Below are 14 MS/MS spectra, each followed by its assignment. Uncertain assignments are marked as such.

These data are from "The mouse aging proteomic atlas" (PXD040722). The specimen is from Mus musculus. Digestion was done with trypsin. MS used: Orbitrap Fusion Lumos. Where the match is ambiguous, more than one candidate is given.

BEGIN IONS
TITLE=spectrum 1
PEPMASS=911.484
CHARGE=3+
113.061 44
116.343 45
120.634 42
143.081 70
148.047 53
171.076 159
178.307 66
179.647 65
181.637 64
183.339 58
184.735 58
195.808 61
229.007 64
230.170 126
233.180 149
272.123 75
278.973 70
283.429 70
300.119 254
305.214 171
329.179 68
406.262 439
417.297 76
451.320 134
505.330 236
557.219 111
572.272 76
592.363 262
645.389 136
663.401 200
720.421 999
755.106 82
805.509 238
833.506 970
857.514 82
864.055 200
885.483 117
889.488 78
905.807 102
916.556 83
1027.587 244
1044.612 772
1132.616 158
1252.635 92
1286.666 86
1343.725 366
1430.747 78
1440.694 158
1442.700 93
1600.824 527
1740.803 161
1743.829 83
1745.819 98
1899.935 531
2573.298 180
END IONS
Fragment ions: int. P(ox)G-CO 143.081, int. P(ox)G 171.076, int. P(ox)GE 300.119, tag ion 305.214, b1 406.262, y1 451.320, b2 505.330, int. P(ox)GEP(ox)GS 557.219, b3 592.363, b4-H2O 645.389, b4 663.401, b5 720.421, a6 805.509, b6 833.506, y5-NH3 857.514, p-NH3^3+ 905.807, y7-NH3 1027.587, y7 1044.612, b9 1132.616, y10 1343.725, y11 1430.747, y13 1600.824, y16 1899.935
Interpretation: (tmtpro)-TVSAGIP(ox)GEP(ox)GSP(ox)GEP(ox)GPP(ox)GRK(tmtpro)
Estimated confidence: likely, 70%

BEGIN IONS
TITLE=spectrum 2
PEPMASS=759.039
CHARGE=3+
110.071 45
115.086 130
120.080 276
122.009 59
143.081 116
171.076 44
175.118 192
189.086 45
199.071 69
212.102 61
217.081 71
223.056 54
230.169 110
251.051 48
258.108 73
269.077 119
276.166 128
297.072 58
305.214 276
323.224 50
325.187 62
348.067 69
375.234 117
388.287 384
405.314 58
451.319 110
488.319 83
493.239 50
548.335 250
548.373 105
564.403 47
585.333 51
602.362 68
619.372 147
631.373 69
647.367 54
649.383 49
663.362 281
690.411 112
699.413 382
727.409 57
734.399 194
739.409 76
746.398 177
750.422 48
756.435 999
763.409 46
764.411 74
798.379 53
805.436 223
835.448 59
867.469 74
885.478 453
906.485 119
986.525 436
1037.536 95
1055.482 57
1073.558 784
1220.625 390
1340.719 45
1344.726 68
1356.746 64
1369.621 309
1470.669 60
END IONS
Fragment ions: a2 115.086, imm(F) 120.080, b2 143.081, int. ST-H2O 171.076, y1 175.118, int. ST 189.086, int. DT-H2O 199.071, int. PN 212.102, int. DT 217.081, int. TC[+45.9877]-CO 223.056, int. TC[+45.9877] 251.051, b3 258.108, int. C[+45.9877]F-CO 269.077, y2 276.166, int. C[+45.9877]F 297.072, tag ion 305.214, int. PNL 325.187, y3 375.234, y4 488.319, int. DK[+304.2071] 548.335, y5-NH3 585.333, y5 602.362, int. ADK[+304.2071] 619.372, int. K[+304.2071]DT-H2O 631.373, int. K[+304.2071]DT 649.383, int. DK[+304.2071]D 663.362, b4 690.411, y6 699.413, int. ADK[+304.2071]D 734.399, y7-NH3 739.409, y7 756.435, int. DK[+304.2071]DT 764.411, int. K[+304.2071]DTC[+45.9877] 798.379, b5 805.436, y8-H2O 867.469, y8 885.478, b6 906.485, y9 986.525, b7 1055.482, y10 1073.558, y11 1220.625, y12 1369.621, y13 1470.669
Interpretation: AADK[+304.2071]DTC[+45.9877]FSTEGPNLVTR
Estimated confidence: very likely, 90%
Protein's organism: Mus musculus

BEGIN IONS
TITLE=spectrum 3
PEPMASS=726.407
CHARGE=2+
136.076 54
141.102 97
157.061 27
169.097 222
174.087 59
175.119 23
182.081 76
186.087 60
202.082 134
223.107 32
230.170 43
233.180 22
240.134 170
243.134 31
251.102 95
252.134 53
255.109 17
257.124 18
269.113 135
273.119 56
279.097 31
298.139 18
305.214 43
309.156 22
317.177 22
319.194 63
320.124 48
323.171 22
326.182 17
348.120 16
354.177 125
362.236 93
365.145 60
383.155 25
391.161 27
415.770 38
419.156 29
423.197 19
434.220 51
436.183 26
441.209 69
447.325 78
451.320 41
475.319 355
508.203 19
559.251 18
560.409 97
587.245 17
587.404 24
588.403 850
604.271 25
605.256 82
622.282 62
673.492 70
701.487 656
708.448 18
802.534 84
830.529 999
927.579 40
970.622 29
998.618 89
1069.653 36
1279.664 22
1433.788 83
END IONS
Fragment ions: imm(Y) 136.076, int. PA-CO 141.102, int. PA 169.097, int. NS-CO 174.087, y1 182.081, int. AN 186.087, int. NS 202.082, int. PAA 240.134, int. IE 243.134, y2-H2O 251.102, int. ANS-H2O 255.109, int. AAN 257.124, y2 269.113, int. ANS 273.119, int. EPA 298.139, tag ion 305.214, int. PAAN 354.177, b1 362.236, y3-H2O 365.145, y3 383.155, y4-H2O 436.183, int. PAANS 441.209, a2 447.325, b2 475.319, y5-NH3 508.203, a3 560.409, b3 588.403, y6-H2O 604.271, y6-NH3 605.256, y6 622.282, a4 673.492, b4 701.487, a5 802.534, b5 830.529, b6 927.579, a7 970.622, b7 998.618, b8 1069.653
Interpretation: (tmtpro)-GLLIEPAANSY
Estimated confidence: near certain, 99%
Modifications: a TMTpro tag on the N-terminus
Protein's organism: Mus musculus
Peptide ends: one end was not made by the enzyme

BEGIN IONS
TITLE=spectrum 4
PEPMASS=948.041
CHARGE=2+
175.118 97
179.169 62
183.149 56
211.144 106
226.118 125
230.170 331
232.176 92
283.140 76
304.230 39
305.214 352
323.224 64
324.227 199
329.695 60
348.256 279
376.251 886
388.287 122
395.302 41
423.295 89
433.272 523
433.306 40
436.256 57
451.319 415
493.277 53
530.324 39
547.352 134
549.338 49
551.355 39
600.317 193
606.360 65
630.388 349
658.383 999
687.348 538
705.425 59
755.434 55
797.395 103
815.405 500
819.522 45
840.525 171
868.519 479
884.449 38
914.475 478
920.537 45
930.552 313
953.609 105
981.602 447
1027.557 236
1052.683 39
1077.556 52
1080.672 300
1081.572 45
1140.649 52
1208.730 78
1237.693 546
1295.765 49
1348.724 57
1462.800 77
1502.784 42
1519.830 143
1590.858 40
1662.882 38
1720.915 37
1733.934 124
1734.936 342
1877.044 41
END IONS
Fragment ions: int. PL-CO 183.149, int. PL 211.144, int. PQ 226.118, int. GPQ 283.140, tag ion 305.214, int. PLL 324.227, a1 348.256, b1 376.251, int. PLLV 423.295, b2 433.272, y1-H2O 433.306, int. PQPL 436.256, y1 451.319, b3 530.324, int. PQPLL 549.338, int. PLLVQ 551.355, y2 600.317, a4 630.388, b4 658.383, y3 687.348, b5 755.434, y4-H2O 797.395, y4 815.405, a6 840.525, b6 868.519, y5 914.475, a7 953.609, b7 981.602, y6 1027.557, a8 1052.683, b8 1080.672, y7 1140.649, b9 1208.730, y8 1237.693, b10 1295.765, y9-NH3 1348.724, y10 1462.800, y11 1519.830
Interpretation: [+304.2071]-AGPQPLLVQSC[+45.9877]K[+304.2071]
Estimated confidence: very likely, 90%
Protein's organism: Mus musculus

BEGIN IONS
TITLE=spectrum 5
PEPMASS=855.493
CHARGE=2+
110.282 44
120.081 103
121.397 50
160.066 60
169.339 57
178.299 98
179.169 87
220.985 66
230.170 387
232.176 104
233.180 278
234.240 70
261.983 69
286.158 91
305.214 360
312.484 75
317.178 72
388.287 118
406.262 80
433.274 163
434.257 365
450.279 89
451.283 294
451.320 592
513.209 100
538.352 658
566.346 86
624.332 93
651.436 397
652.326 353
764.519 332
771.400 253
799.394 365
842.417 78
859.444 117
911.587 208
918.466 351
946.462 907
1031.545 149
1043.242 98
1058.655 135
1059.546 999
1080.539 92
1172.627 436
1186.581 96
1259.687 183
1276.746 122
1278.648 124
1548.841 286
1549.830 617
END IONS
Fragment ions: imm(F) 120.081, tag ion 305.214, a1 406.262, b1 434.257, y1 451.320, y2 538.352, a2 624.332, y3 651.436, b2 652.326, y4 764.519, a3 771.400, b3 799.394, y5 911.587, a4 918.466, b4 946.462, a5 1031.545, y6 1058.655, b5 1059.546, b6 1172.627
Interpretation: (tmtpro)-EW(diox)FFLLSK(tmtpro)
Estimated confidence: very likely, 85%
Modifications: a TMTpro tag on the N-terminus, dioxidation on W2 and a TMTpro tag on K8

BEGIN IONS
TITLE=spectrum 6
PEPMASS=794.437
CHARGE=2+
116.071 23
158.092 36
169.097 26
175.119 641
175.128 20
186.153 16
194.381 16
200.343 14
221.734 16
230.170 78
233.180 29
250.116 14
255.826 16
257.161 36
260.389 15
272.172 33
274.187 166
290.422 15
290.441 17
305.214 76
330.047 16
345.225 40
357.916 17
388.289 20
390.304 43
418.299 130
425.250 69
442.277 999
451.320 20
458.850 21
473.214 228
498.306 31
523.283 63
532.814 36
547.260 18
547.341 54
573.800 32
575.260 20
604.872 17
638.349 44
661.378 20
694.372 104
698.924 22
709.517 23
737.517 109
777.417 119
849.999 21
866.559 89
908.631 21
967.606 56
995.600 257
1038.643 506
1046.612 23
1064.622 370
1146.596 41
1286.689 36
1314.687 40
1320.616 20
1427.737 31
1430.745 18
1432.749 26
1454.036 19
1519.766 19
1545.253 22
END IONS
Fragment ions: y1-NH3 158.092, int. PA 169.097, y1 175.119, y2-NH3 257.161, y2 274.187, tag ion 305.214, y3 345.225, y4-NH3 425.250, y4 442.277, a1 709.517, b1 737.517, b2 866.559, a3 967.606, b3 995.600
Interpretation: [+304.2071]-K[+304.2071]EEC[+45.9877]PAVR at M+2
Estimated confidence: likely, 80%

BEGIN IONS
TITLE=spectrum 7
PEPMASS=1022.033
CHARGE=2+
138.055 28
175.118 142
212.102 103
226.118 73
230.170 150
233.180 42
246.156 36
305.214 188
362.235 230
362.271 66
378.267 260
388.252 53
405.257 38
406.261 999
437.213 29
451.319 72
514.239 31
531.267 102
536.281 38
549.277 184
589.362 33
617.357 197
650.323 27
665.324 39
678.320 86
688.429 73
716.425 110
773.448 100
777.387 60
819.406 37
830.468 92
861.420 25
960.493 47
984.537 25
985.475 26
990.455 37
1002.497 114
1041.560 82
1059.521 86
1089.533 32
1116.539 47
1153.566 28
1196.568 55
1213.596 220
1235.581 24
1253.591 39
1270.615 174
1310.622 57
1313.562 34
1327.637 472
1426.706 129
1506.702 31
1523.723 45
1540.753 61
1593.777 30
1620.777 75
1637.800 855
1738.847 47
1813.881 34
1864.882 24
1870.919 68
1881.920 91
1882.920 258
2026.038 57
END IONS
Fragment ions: y1 175.118, int. PN 212.102, int. PQ 226.118, y2 246.156, tag ion 305.214, a1 378.267, b1 406.261, int. PGGPQ 437.213, y4-H2O 531.267, int. PGGPQV 536.281, y4 549.277, a3 589.362, b3 617.357, y5 678.320, a4 688.429, b4 716.425, b5 773.448, y6 777.387, y16^2+ 819.406, b6 830.468, b8 984.537, y8-NH3 985.475, y8 1002.497, b9 1041.560, y9 1059.521, y10 1116.539, y11-NH3 1196.568, y11 1213.596, y12-NH3 1253.591, y12 1270.615, y13 1327.637, y14 1426.706, y15-NH3 1523.723, y15 1540.753, y16-NH3 1620.777, y16 1637.800
Interpretation: (tmtpro)-TPNVGGPGGPQVEW(ox)TAR
Estimated confidence: likely, 75%

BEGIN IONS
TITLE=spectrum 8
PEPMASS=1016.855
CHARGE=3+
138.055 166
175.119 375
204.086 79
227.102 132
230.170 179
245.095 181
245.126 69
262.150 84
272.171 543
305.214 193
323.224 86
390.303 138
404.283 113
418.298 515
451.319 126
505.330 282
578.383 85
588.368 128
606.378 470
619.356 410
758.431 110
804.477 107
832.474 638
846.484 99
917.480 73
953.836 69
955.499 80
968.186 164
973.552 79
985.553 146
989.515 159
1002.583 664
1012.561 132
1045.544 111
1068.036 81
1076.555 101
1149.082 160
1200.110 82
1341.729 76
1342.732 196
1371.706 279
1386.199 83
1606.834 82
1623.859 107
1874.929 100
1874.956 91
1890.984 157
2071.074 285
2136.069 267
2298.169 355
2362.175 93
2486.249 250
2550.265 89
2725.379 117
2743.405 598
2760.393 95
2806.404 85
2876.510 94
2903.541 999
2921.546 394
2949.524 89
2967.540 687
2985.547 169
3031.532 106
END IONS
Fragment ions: y1 175.119, y2-NH3 245.126, y2 262.150, tag ion 305.214, a1 390.303, b1 418.298, b2 505.330, a3 578.383, b3-H2O 588.368, b3 606.378, y5 619.356, y6-NH3 758.431, a5 804.477, b5 832.474, y8-NH3 985.553, y8 1002.583, b15 1874.929
Interpretation: (tmtpro)-LSTPEPMPMSMAPISGDNIRPFISR
Estimated confidence: very likely, 90%
Modifications: a TMTpro tag on the N-terminus
Protein's organism: Mus musculus
Peptide ends: one end was not made by the enzyme

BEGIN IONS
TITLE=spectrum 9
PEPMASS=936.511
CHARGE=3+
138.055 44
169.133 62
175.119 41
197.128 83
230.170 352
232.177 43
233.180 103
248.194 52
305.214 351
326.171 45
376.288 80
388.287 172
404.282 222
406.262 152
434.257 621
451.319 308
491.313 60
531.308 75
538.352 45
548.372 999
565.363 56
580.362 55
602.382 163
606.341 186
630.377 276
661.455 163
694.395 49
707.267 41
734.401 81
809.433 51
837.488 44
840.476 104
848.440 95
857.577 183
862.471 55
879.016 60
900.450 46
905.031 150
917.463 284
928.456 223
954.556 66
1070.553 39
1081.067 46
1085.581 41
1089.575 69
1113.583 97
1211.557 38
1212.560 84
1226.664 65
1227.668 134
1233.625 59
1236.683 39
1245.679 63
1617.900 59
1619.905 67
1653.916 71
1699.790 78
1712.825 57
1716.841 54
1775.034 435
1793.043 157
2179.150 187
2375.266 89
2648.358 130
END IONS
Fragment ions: tag ion 305.214, a1 406.262, b1 434.257, y1 451.319, b2 531.308, y2 565.363, a3 602.382, b3 630.377, y3 694.395, y4 809.433, y15-NH3^2+ 1081.067, b8 1085.581, y15^2+ 1089.575, b16-NH3^2+ 1113.583, y8 1233.625
Interpretation: (tmtpro)-EPVPSAAEGK(tmtpro)E(-h2o)ELADENK(tmtpro)
Estimated confidence: long shot, 35%
Lower-ranked matches: (tmtpro)-EPVPSAAEGK(tmtpro)EE(-h2o)LADENK(tmtpro) [long shot, 35%]; (tmtpro)-EPVPSAAEGK(tmtpro)EELAD(-h2o)ENK(tmtpro) [long shot, 10%]

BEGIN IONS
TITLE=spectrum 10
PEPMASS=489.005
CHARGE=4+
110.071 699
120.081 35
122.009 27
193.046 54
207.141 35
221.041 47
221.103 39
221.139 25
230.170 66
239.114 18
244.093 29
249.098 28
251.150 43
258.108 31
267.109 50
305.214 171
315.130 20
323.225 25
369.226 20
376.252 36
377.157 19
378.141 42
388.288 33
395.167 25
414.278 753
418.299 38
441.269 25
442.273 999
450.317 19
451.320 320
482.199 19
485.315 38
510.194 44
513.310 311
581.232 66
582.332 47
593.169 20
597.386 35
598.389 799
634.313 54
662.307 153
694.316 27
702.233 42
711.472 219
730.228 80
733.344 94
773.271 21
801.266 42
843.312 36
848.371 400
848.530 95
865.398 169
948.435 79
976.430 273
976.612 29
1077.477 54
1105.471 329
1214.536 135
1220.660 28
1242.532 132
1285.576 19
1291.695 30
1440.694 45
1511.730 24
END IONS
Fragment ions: imm(H) 110.071, imm(F) 120.081, int. AC[+45.9877]-CO 193.046, int. AC[+45.9877] 221.041, int. EH-CO 239.114, int. N[+0.9840]Q 244.093, int. EH-H2O 249.098, int. HI 251.150, int. QE 258.108, int. EH 267.109, tag ion 305.214, int. AN[+0.9840]Q 315.130, int. QEH-H2O 377.157, int. QEH 395.167, a1 414.278, b1 442.273, y1 451.320, a2 485.315, int. N[+0.9840]QEH 510.194, b2 513.310, y2 598.389, a3 634.313, b3 662.307, y3 711.472, b4 733.344, b5 848.371, y4 848.530, a6 948.435, b6 976.430, a7 1077.477, b7 1105.471, a8 1214.536, y7 1220.660, b8 1242.532, y8 1291.695, y9 1440.694, y10 1511.730
Interpretation: [+304.2071]-HAC[+45.9877]AN[+0.9840]QEHIFK[+304.2071]
Estimated confidence: very likely, 90%
Protein's organism: Mus musculus

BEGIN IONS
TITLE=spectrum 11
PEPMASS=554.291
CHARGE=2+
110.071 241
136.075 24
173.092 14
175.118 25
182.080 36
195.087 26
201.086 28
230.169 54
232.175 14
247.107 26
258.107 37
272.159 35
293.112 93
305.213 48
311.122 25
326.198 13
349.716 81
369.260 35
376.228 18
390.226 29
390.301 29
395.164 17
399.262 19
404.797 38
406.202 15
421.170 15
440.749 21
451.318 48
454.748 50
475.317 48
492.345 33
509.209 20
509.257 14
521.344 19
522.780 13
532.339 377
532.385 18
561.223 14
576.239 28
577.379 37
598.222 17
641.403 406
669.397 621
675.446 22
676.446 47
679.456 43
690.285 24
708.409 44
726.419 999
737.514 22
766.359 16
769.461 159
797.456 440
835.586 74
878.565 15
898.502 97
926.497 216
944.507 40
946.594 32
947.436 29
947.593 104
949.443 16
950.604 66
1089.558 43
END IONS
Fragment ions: imm(H) 110.071, imm(Y) 136.075, int. AE-CO 173.092, y1 182.080, int. GH 195.087, int. AE 201.086, int. GAE 258.107, y2-H2O 293.112, tag ion 305.213, y2 311.122, b4-H2O^2+ 326.198, b6-H2O^2+ 390.226, a1 390.301, int. HGAE 395.164, y4-H2O 421.170, b7-H2O^2+ 454.748, b2 475.317, b3 532.339, y5 576.239, a4 641.403, b4 669.397, y7 690.285, b5-H2O 708.409, b5 726.419, a6 769.461, b6 797.456, a7 898.502, b7 926.497
Interpretation: (tmtpro)-IGGHGAEY
Estimated confidence: near certain, 99%
Modifications: a TMTpro tag on the N-terminus
Peptide ends: one end was not made by the enzyme

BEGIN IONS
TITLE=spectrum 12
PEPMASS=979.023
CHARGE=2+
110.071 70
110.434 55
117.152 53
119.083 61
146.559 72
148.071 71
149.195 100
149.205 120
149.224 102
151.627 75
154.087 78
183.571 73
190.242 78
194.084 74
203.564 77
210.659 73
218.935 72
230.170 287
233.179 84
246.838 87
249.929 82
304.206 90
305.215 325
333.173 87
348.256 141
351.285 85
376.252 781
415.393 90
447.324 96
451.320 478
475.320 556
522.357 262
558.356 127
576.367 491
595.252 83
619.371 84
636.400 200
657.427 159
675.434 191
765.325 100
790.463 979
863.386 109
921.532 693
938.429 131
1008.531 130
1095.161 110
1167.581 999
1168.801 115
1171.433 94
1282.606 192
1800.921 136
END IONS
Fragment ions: tag ion 305.215, a1 348.256, b1 376.252, a2 447.324, y1 451.320, b2 475.320, y2 522.357, b3-H2O 558.356, b3 576.367, y3-NH3 619.371, y3 636.400, b4-H2O 657.427, b4 675.434, b5 790.463, y6 921.532, y8 1167.581, y9 1282.606
Interpretation: [+304.2071]-AVTVDPC[+45.9877]PSTNAK[+304.2071]
Estimated confidence: very likely, 90%
Protein's organism: Mus musculus

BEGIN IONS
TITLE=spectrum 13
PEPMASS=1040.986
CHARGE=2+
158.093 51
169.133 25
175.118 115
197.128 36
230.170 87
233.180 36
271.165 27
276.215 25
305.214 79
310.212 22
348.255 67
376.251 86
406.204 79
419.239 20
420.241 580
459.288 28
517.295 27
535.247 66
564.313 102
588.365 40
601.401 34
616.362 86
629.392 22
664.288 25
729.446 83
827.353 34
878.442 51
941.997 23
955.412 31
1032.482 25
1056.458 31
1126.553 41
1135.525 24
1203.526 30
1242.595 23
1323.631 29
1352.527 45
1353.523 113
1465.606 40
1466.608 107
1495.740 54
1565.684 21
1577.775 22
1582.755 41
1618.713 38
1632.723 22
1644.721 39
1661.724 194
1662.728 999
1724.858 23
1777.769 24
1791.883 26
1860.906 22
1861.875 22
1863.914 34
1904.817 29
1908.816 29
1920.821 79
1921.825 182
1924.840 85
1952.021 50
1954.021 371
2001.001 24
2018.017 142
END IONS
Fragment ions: y1-NH3 158.093, y1 175.118, tag ion 305.214, int. PVL 310.212, y4 406.204, b1 420.241, b2 517.295, y5 535.247, a3 588.365, b3 616.362, y6 664.288, b4 729.446, y7 827.353, b5 878.442, y8 955.412, y9 1056.458, b7 1126.553, y10 1203.526, y11 1352.527, y12 1465.606, y14 1661.724
Interpretation: [+304.2071]-DPVLC[+45.9877]FTQYEESSGR
Estimated confidence: very likely, 90%
Protein's organism: Mus musculus

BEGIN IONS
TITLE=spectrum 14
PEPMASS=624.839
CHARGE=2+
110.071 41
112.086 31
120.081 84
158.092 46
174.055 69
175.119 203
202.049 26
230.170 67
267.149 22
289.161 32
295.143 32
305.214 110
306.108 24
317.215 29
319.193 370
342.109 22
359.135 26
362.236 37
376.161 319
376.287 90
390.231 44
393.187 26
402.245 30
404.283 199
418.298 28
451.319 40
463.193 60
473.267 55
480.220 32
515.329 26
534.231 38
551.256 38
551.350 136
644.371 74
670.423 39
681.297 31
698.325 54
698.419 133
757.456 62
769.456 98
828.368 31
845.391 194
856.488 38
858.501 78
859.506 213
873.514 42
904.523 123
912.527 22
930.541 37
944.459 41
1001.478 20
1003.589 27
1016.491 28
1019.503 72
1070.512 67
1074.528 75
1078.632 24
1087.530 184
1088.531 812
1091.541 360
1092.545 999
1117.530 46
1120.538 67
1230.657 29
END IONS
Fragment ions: imm(R-NH3) 112.086, imm(F) 120.081, y1-NH3 158.092, y1 175.119, tag ion 305.214, y2-NH3 376.161, a1 376.287, y2 393.187, b1 404.283, y3-NH3 463.193, y3 480.220, y4-NH3 534.231, y4 551.256, b2 551.350, a3 670.423, y5-NH3 681.297, y5 698.325, b3 698.419, b4 769.456, y6-NH3 828.368, y6 845.391, b5 856.488
Interpretation: (tmtpro)-VFFASW(diox)R
Estimated confidence: very likely, 90%
Modifications: a TMTpro tag on the N-terminus and dioxidation on W6